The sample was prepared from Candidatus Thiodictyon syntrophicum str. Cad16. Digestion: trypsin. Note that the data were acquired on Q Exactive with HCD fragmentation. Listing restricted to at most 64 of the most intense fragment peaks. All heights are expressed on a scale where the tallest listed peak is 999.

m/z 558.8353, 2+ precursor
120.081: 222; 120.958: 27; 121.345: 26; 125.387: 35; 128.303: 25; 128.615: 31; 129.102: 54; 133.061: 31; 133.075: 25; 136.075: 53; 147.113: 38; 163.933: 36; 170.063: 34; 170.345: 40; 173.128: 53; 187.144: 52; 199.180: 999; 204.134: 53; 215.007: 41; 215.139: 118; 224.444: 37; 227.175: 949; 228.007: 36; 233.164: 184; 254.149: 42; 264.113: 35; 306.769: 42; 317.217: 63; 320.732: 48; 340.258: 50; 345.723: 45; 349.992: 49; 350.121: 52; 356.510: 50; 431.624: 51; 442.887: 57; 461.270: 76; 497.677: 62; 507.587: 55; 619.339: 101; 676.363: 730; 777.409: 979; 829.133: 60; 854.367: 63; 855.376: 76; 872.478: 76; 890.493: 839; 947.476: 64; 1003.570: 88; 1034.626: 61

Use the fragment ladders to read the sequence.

Converting the precursor at m/z 558.8353 (2+) to neutral mass gives 1115.656 Da.

Starting from water plus a proton (19.018), the y series reads from the C-terminus:
y1 147.113: +128.095 = K
y2 204.134: +57.021 = G
y3 317.217: +113.083 = L/I
y5 461.270: +144.053 = a gap consistent with G + S
y7 619.339: +158.069 = a gap consistent with A + S, or G + T
y8 676.363: +57.024 = G
y9 777.409: +101.046 = T
y10 890.493: +113.084 = L/I
y11 1003.570: +113.077 = L/I
From the final y ion to the full peptide (MH+): 113.09 = L/I

The b series is read from the N-terminus and starts from a proton (1.007):
b2 227.175: +226.168 = possibly L/I + L/I
b3 340.258: +113.083 = L/I

Putting the steps together: LLLTG[158.069 Da][144.053 Da]LGK. This is not a full sequence. I and L are not distinguished.

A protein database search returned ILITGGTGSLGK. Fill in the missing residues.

158.069 = GT (calculated 158.069)
144.053 = GS (calculated 144.053)
Its calculated mass is 1115.655 Da, and the precursor gives 1115.656.

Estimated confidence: 99%
Assignments: 147.113 [y1] | 204.134 [y2] | 317.217 [y3] | 461.270 [y5] | 619.339 [y7] | 676.363 [y8] | 777.409 [y9] | 890.493 [y10] | 1003.570 [y11] | 227.175 [b2] | 340.258 [b3] | 129.102 [y1-H2O] | 872.478 [y10-H2O] | 199.180 [a2] | 187.144 [internal-IT-CO] | 215.139 [internal-IT]